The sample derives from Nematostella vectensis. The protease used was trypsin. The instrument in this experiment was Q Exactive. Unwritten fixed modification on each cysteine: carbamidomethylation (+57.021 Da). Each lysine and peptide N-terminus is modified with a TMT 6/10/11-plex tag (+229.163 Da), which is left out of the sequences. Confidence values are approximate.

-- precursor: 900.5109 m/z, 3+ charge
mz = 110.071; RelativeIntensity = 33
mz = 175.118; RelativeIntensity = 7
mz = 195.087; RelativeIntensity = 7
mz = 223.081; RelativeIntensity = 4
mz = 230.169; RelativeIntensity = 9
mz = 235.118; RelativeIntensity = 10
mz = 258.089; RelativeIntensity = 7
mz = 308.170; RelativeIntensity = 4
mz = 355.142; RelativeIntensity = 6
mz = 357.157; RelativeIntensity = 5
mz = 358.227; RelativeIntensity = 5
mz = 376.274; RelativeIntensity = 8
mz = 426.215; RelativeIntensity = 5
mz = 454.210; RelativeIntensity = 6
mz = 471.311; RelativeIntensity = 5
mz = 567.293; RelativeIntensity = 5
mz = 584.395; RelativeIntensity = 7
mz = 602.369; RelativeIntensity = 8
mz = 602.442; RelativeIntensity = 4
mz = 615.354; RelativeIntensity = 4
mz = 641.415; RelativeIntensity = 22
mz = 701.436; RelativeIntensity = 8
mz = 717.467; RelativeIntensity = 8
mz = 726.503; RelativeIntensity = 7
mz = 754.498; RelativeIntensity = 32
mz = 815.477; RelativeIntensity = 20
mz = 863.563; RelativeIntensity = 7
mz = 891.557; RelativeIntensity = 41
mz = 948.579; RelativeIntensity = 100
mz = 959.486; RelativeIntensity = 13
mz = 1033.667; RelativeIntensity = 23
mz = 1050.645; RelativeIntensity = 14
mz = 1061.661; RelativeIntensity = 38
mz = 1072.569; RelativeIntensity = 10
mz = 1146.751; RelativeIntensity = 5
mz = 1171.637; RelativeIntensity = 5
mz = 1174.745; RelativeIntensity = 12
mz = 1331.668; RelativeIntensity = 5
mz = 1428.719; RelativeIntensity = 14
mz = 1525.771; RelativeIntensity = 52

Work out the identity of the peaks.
{"175.118": "y1 +R", "615.354": "y5", "959.486": "y8 +SQE", "1072.569": "y9 +I", "1171.637": "y10 +V", "1331.668": "y11 +C", "1428.719": "y12 +P", "1525.771": "y13 +P", "358.227": "b1 +Q", "471.311": "b2 +I", "584.395": "b3 +L", "641.415": "b4 +G", "754.498": "b5 +I", "891.557": "b6 +H", "948.579": "b7 +G", "1061.661": "b8 +L", "1174.745": "b9 +L", "726.503": "a5", "863.563": "a6", "1033.667": "a8", "1146.751": "a9", "195.087": "internal-HG", "258.089": "internal-PC", "308.170": "internal-GIH", "355.142": "internal-PPC", "357.157": "internal-PCV", "454.210": "internal-PPCV", "567.293": "internal-PPCVI", "110.071": "immonium H", "230.169": "cleaved tag"}

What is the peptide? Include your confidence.
1) QILGIHGLLPPCVISQEIQAQR	almost certain, 99%

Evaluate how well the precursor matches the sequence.
The theoretical m/z is 900.5125, which gives an error of -1.7 ppm.